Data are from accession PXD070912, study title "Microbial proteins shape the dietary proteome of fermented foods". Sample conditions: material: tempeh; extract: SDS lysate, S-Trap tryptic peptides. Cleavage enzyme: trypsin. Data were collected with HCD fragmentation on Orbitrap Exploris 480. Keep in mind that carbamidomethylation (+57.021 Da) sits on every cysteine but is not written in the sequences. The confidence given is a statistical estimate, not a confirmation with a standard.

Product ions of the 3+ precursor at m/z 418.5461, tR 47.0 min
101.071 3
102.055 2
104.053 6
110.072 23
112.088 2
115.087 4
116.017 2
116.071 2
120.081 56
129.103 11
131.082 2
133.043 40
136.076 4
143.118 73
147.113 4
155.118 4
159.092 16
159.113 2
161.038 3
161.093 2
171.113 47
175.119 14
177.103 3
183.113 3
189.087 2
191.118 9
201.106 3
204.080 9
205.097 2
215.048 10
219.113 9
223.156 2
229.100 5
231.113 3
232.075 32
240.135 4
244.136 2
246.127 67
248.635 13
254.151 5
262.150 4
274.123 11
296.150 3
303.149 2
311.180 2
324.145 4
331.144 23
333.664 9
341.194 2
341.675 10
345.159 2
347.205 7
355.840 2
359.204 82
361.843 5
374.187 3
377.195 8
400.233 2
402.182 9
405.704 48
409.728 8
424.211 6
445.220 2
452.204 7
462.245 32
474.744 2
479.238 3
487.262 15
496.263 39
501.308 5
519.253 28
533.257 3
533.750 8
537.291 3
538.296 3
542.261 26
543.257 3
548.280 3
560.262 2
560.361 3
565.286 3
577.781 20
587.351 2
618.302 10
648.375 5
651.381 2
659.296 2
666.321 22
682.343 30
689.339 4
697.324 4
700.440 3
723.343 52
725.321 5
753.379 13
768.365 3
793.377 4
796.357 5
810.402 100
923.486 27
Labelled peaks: y1 +R = 175.119, y3 +P[+15.9949]A = 359.204, y4 +H = 496.263, y4++ = 248.635, y5 +W = 682.343, y5++ = 341.675, y6 +A = 753.379, y6++ = 377.195, y7 +G = 810.402, y7++ = 405.704, y8 +I = 923.486, y8++ = 462.245, y9++ +C = 542.261, y9+++ = 361.843, y10++ +A = 577.781, b2 +VA = 171.113, b3 +C = 331.144, y3-H2O = 341.194, y4-NH3 = 479.238, y7-NH3 = 793.377, y9-NH3++ = 533.750, a2 = 143.118, a3 = 303.149, AC-CO internal = 204.080, AC internal = 232.075, CI-CO internal = 246.127, CI internal = 274.123, WH-CO internal = 296.150, WH internal = 324.145, ACI internal = 345.159, ACIG internal = 402.182, GAWH internal = 452.204, immonium H = 110.072, immonium R-NH3 = 112.088, immonium C(cam) = 133.043, immonium W = 159.092
Candidates, best first: {"VACIGAWHP[+15.9949]AR": 0.65, "none of these": 0.35}